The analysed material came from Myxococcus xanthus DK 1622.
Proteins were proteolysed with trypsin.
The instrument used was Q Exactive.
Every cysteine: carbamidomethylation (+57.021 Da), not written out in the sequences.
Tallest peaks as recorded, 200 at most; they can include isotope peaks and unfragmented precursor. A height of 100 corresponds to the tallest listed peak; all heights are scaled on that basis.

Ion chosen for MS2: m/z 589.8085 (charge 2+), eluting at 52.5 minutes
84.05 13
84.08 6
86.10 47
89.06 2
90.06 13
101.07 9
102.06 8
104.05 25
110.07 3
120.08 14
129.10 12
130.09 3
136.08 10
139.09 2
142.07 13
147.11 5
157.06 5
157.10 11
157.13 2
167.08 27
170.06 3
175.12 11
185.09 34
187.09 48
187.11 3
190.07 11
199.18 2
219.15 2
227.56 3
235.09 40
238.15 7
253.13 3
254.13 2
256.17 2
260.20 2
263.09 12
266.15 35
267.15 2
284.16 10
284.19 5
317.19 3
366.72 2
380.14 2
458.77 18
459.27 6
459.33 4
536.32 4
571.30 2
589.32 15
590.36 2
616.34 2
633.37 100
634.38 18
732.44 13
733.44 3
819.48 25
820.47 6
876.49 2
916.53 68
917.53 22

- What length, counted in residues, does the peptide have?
  The peptide is 10 residues long.

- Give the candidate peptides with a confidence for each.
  {"MMPSVPTLFR": "99%"}

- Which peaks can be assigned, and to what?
  633.37  y5
916.53  y8
86.10  imm. L/I
235.09  a2
266.15  int. PSV-H2O
185.09  int. PS
167.08  int. PS-H2O
819.48  y7
104.05  imm. M
917.53  y8 isotope
634.38  y5 isotope
458.77  y8++
120.08  imm. F
732.44  y6
263.09  b2
157.10  int. PS-CO
175.12  y1
284.16  int. PSV
459.27  y8++ isotope
536.32  y4
733.44  y6 isotope
187.11  int. SV
317.19  y5++
616.34  y5-NH3
366.72  y6++

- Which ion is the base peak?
  The peak at m/z 633.37 belongs to y5, i.e. the last 5 residues (PTLFR), charge 1+.

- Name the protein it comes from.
  DNA-binding protein (MXAN_6998, Q1CWW2), residues 89 to 98.

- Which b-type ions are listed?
  b2.